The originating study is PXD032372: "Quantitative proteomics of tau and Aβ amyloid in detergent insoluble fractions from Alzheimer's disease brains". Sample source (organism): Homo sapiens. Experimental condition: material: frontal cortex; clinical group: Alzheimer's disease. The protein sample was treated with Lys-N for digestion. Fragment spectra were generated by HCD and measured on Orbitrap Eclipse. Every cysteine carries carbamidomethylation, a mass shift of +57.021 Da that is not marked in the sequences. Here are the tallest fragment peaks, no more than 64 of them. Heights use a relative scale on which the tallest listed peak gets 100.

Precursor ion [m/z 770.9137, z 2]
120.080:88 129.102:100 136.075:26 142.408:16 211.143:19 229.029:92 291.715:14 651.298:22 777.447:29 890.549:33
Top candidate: KTVYVSVLPTTADF
Confidence: about even, 60%
Other possibilities: none close
Precursor neutral mass: 1539.813 Da
Labelled peaks:
ion	m/z
imm(F)	120.080
imm(Y)	136.075
int LP	211.143
y(6)	651.298
b(7)	777.447
b(8)	890.549